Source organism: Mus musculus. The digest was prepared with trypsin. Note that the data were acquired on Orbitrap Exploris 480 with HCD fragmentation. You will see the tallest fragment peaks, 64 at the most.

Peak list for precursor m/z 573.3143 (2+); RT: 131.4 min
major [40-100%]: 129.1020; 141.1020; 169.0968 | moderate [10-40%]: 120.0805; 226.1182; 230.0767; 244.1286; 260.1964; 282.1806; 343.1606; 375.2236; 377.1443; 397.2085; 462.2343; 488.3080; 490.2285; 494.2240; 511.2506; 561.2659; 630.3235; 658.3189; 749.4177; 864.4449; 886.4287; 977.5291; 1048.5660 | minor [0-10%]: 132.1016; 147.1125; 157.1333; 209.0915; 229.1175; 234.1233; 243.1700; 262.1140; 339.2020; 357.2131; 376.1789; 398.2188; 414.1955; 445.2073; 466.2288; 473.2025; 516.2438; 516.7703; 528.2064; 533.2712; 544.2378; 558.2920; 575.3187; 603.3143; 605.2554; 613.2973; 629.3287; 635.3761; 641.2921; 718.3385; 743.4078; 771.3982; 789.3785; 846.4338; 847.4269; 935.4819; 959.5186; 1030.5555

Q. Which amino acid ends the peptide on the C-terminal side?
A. The residue is leucine or isoleucine (L/I).

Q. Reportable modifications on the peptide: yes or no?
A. Modifications to report: none.

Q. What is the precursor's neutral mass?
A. Neutral mass: 1144.614 Da; formula: (m/z − 1.00728) × 2.

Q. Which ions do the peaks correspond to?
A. immonium F at 120.0805, y1 at 132.1016, a2 at 141.1020, b2 at 169.0968, LD internal at 229.1175, DN internal at 230.0767, y2-17 at 243.1700, DK internal at 244.1286, y2 at 260.1964, b3 at 282.1806, LDN internal at 343.1606, y3-18 at 357.2131, y3 at 375.2236, DNF internal at 377.1443, b4 at 397.2085, ALDN internal at 414.1955, y4 at 488.3080, LDNF internal at 490.2285, b5-17 at 494.2240, b5 at 511.2506, a6 at 630.3235, y5 at 635.3761, b6-17 at 641.2921, b6 at 658.3189, a7 at 743.4078, y6 at 749.4177, b7 at 771.3982, y7-18 at 846.4338, y7 at 864.4449, b8 at 886.4287, y8-18 at 959.5186, y8 at 977.5291, y9-18 at 1030.5555, y9 at 1048.5660

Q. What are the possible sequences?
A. PALDNFLDKL, 99%

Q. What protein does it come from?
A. Elongation factor 2 (Eef2, P58252), residues 849 to 858.

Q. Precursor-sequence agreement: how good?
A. theoretical_mz=573.3137; error=+1.1 ppm.